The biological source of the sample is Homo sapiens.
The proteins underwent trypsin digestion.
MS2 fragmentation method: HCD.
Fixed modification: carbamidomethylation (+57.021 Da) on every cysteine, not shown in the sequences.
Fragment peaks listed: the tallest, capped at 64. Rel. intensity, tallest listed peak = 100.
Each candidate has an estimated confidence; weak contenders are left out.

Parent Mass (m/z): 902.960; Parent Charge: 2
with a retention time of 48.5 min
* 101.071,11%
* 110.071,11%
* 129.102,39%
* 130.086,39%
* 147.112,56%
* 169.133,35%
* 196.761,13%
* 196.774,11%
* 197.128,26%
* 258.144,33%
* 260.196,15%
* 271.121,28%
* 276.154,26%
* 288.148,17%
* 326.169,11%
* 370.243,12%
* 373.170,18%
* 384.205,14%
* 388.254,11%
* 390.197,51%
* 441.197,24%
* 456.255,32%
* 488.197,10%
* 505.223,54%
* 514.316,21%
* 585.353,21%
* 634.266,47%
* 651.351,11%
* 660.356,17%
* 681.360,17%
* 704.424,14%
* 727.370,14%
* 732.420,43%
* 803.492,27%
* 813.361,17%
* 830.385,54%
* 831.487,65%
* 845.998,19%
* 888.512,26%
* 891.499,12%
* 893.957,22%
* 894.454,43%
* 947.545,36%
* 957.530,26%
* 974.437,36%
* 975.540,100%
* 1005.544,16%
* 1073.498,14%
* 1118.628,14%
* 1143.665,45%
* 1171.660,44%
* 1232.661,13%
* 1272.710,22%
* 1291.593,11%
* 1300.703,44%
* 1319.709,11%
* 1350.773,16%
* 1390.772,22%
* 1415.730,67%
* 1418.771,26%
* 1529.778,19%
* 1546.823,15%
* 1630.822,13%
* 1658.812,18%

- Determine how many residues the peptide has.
  Residues: 16.

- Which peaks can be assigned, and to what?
  975.540: b9
1415.730: b13
831.487: b7
147.112: y1
505.223: y4
830.385: y7
390.197: y3
634.266: y5
1143.665: a11
1300.703: b12
1171.660: b11
732.420: b6
894.454: p-17^2+
129.102: y1-18
130.086: y1-17
947.545: a9
974.437: y9
169.133: int. PV-28
258.144: y2-18
271.121: b2-17
803.492: a7
276.154: y2
957.530: b9-18
888.512: b8
197.128: int. PV
441.197: int. PVED
1272.710: a12
893.957: p-18^2+
514.316: b4
585.353: b5
1529.778: b14
373.170: y3-17
1658.812: b15
813.361: y7-17
288.148: b2
384.205: b3-17
704.424: a6
1073.498: y10
1630.822: a15
326.169: int. PVE
488.197: y4-17

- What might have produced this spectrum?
  MRIIAFVGSPVEDNEK (confidence 99%)

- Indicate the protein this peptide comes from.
  26S proteasome non-ATPase regulatory subunit 4 (PSMD4, P55036), residues 107 to 122.

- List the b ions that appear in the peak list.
  b2, b4, b5, b6, b7, b8, b9, b11, b12, b13, b14 and b15.

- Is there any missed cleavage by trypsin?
  Total missed: 1 (after R2).